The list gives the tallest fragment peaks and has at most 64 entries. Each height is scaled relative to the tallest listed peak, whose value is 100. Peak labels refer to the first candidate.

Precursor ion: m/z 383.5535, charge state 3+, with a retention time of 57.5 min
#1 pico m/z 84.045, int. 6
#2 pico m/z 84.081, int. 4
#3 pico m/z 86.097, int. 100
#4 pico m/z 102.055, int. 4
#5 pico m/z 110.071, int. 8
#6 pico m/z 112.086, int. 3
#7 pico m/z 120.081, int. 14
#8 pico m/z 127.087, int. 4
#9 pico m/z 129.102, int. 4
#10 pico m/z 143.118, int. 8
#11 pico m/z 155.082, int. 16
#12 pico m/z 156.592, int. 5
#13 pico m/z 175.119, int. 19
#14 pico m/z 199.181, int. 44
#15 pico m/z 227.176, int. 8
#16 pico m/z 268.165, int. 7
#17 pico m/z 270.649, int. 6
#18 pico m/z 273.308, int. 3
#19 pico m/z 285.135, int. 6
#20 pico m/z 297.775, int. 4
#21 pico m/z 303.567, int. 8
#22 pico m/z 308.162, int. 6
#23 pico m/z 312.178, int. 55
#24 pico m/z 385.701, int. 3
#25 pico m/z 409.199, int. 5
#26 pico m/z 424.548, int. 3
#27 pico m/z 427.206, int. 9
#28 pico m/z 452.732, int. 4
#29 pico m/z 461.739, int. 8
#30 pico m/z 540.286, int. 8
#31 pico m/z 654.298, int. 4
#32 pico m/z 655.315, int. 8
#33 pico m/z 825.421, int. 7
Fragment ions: y1 175.119, y2 312.178, y2^2 156.592, y3 427.206, y4 540.286, y4^2 270.649, y5 655.315, y7 825.421, y8^2 461.739, y8^3 308.162, b2 227.176, y8-H2O^2 452.732, a2 199.181, internal PG-CO 127.087, internal PG 155.082, internal LPG 268.165, immonium L/I 86.097, immonium H 110.071, immonium R-NH3 112.086
Sequence: LLPGLDLN[Deamidated]HR 0.99
PTMs: deamidation on N8
Calculated monoisotopic mass: 1147.6350 Da
Error: +3.2 ppm
Cleavages seen: 7 of 9
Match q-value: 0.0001
Order not shown by the fragments: G4-L5

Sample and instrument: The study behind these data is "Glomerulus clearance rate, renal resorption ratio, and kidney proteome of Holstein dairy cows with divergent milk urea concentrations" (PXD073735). Sample from Bos taurus. Recorded for this sample: strain: German Holstein; material: kidney cortex and medulla; medium: total mixed ration, 15% crude protein. Protein digestion was performed with trypsin. Mass spectrometer: Q Exactive HF.